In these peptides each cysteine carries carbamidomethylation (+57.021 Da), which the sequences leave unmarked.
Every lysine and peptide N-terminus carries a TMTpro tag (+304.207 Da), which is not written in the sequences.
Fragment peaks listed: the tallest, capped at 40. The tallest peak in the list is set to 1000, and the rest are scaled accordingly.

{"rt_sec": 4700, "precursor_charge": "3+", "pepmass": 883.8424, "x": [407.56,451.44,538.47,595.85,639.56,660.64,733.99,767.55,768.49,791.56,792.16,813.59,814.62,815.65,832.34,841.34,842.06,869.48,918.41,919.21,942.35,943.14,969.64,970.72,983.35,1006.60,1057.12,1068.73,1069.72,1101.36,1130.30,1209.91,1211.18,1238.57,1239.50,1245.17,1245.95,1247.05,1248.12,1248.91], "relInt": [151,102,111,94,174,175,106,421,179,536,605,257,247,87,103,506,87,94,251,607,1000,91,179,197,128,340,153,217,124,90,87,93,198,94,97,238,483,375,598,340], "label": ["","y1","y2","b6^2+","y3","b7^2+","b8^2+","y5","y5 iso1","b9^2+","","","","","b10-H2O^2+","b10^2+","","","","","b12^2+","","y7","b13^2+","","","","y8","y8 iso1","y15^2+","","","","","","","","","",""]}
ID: SGPVKLEFDVSDGATSK 99%
Molecular formula: C99[13C]21H196N22[15N]6O37
Mass error: +8.0 ppm
Explained intensity: 43%
Bonds covered: 11 of 16
Source protein: Transforming acidic coiled-coil-containing protein 3 (TACC3, Q9Y6A5)
Residues: 333-349
Protein's organism: Homo sapiens
Neutral mass: 2648.505 Da
Residues the ladder does not order: S1-G2, P3-L6, S11-D12

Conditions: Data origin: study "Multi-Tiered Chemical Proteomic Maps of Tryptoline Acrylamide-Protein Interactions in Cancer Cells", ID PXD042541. Source species: Homo sapiens. The sample: strain: Ramos; material: cells. Enzyme used for proteolysis: trypsin. The experiment used CID for fragmentation. Fragments were measured at unit resolution, so match them within 0.5 m/z.